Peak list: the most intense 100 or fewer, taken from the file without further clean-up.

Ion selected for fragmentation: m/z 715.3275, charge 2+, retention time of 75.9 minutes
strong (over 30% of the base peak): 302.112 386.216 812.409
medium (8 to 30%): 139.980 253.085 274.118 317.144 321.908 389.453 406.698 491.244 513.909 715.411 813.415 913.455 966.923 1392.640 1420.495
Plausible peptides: {"DWSQTPNGGTPGGR": 0.90}
Elemental formula: C59H88N20O22 | Monoisotopic mass: 1428.6382 Da | Cleavages seen: 4 of 13 | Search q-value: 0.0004 | Source protein: RRM domain-containing protein (LOC112289852, A0A2K1JRZ2) | Residues: 403-416 | Order not fixed by the main ion series: D1-W2, S3-Q4, P6-T10, P11-R14
Assigned peaks:
a2	274.118
b2	302.112
int(SQT)	317.144
y4	386.216
y9++	406.698
y9	812.409
y9 iso1	813.415
y10	913.455

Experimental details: Sample source (organism): Physcomitrium patens. Experimental condition: material: protonema; treatment: high light; time: 1 h; mixed genotypes: wild type background (plastid roGFP2 sensor line) and gr1 knockout. The digest was prepared with trypsin. Spectra from Q Exactive, fragmentation method HCD.